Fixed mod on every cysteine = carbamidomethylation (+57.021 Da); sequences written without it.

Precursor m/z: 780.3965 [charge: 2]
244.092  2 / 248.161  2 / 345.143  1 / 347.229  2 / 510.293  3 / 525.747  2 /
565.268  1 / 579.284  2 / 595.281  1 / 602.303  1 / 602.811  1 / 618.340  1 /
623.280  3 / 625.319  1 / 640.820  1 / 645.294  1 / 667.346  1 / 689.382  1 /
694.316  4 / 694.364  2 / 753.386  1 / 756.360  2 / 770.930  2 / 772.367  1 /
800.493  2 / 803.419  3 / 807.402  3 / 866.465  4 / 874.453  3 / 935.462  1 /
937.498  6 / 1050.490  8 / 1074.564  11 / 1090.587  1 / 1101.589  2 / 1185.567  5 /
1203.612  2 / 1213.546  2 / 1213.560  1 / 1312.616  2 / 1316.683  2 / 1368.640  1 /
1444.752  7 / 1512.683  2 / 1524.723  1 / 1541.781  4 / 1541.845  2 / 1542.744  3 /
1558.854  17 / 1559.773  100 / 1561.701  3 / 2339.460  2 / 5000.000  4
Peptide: DGAIEHAIQDYVTK, probability 99%
PTMs: none
Molecular formula: C68H106N18O24
Calculated mass: 1558.7627 Da
Bond coverage: 12 of 13
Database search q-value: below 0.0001
Neutral mass: 1558.778 Da
Residues whose order the peaks leave open: T13-K14
Explained peaks: b3 = 244.092, y2 = 248.161, y3 = 347.229, y4 = 510.293, b10++ = 525.747, a6 = 595.281, y10++ = 602.303, b6 = 623.280, y5 = 625.319, b7 = 694.316, y12++ = 694.364, y6 = 753.386, b8 = 807.402, y7 = 866.465, b9 = 935.462, y8 = 937.498, b10 = 1050.490, y9 = 1074.564, y10 = 1203.612, b11 = 1213.546, b12 = 1312.616, y11 = 1316.683, y13 = 1444.752, p = 1559.773

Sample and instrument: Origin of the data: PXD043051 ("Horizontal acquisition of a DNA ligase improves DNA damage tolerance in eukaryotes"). The sample was obtained from Adineta vaga. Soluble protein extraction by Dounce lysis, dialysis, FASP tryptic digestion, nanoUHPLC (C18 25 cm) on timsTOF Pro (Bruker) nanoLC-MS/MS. Recorded for this sample: material: whole animal soluble protein extract. Digestion was done with trypsin. Tandem mass spectra were obtained on timsTOF Pro.